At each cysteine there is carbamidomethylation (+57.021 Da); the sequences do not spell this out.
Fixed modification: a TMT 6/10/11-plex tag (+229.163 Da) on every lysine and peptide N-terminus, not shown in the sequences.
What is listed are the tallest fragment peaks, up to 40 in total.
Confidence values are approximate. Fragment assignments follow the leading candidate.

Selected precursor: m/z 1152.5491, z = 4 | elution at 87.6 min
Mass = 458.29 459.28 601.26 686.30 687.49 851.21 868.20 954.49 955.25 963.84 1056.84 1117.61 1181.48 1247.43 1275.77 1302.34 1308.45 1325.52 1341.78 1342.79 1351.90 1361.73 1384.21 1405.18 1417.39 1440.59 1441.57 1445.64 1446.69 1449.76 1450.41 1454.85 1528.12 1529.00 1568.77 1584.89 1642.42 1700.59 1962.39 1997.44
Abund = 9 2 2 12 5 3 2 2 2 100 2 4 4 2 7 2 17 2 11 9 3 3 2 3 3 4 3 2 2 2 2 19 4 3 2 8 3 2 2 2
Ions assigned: 458.29 y4, 686.30 y6, 1325.52 y11, 1700.59 y14, 1417.39 y35 3+, 601.26 b3, 1568.77 b12, 963.84 b13 2+, 1181.48 b17 2+, 1405.18 b21 2+, 1528.12 b23 2+, 1308.45 y11-NH3, 1341.78 y23 2+ or b10, 459.28 y4 M+1, 687.49 y6 M+1
Suggested sequence: QNEPGLQTEDVQKPPLQMDNSVFLDDDS[Phospho]NQPMPVSR 85% or anything else 15%
Modifications: phosphorylation on S28
Theoretical neutral mass: 4606.1763 Da
Precursor mass error: -1.9 ppm
Matched intensity: 66%
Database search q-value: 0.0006
Protein match: UPF0688 protein C1orf174 (C1orf174, Q8IYL3)
Residues: 162-197
Protein's organism: Homo sapiens
Observed mass: 4606.167 Da
Order taken from the database: N2-E3, P4-Q12, P14-Q17, M18-S21, L24-D25, D26-Q30, P31-M32, P33-R36

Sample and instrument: Species sampled: Homo sapiens. Conditions of this sample: strain: HEK293T; material: cells; extract: phosphopeptide enrichment (Fe-NTA); fraction: 6. Proteolysis: trypsin. Mass spectrometer Orbitrap Fusion Lumos, fragmentation CID. Fragment m/z values are accurate only to about 0.5.